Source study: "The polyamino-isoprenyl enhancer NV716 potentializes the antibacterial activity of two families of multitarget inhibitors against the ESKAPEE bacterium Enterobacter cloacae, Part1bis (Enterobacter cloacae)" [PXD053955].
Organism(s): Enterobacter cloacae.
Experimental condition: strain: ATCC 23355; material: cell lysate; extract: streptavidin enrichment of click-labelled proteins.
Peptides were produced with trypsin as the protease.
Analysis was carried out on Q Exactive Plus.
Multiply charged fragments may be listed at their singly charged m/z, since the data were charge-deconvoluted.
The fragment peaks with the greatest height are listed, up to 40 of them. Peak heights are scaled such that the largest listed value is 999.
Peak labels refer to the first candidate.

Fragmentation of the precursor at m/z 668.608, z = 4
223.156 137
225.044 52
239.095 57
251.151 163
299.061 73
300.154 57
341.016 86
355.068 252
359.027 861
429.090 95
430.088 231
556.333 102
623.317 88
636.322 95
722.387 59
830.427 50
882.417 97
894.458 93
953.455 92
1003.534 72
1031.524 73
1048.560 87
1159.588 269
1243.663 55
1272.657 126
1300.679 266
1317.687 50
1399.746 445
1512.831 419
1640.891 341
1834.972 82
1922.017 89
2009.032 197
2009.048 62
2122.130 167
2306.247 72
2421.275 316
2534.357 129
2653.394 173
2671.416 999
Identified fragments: 223.156: a2; 251.151: b2; 300.154: internal-LDA; 556.333: y5; 1003.534: a10; 1031.524: b10; 1159.588: b11; 1243.663: y11; 1300.679: y12; 1399.746: y13; 1512.831: y14; 1640.891: y15; 1834.972: y17; 1922.017: y18; 2009.032: y19; 2122.130: y20; 2306.247: y22; 2421.275: y23; 2534.357: y24; 2671.416: precursor
Rank 1: HLDALLSSGHQIVGVFTQPDRPAGR - 99%
Mods: none
Monoisotopic mass: 2670.3990 Da
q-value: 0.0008